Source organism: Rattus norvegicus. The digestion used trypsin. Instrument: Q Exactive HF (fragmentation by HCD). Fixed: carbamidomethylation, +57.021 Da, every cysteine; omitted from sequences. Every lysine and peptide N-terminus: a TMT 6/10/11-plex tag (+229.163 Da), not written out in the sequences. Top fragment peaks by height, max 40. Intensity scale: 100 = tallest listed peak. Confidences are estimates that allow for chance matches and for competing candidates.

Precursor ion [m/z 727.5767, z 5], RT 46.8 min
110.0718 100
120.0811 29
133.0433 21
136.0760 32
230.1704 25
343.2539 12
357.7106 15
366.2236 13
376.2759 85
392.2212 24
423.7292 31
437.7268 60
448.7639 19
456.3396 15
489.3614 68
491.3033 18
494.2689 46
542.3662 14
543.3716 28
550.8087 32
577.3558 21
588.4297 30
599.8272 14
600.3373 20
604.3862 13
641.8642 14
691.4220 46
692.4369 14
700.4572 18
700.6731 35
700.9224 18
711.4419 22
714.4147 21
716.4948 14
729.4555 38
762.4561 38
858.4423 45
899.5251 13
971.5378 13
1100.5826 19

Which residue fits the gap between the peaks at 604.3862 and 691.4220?
A difference of 87.0358 is observed; it matches serine (S), residue mass 87.0320.

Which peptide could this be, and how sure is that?
* FLSHCLLVTLACHHPGDFTPAMHASLDK, probability 0.98

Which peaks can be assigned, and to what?
376.2759 is y1+ | 491.3033 is y2+ | 604.3862 is y3+ | 691.4220 is y4+ | 762.4561 is y5+ | 599.8272 is y9++ | 858.4423 is y14++ | 577.3558 is b3+ | 714.4147 is b4+ | 357.7106 is b4++ | 437.7268 is b5++ | 494.2689 is b6++ | 550.8087 is b7++ | 641.8642 is b9-H2O++ | 110.0718 is immonium H | 120.0811 is immonium F | 133.0433 is immonium C(cam) | 230.1704 is intact tag

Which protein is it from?
Hemoglobin subunit alpha-1/2 (Hba1, P01946), residues 101 to 128 (not unique: other genes encoding it, 4).

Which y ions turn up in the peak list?
y1, y2, y3, y4, y5, y9 and y14.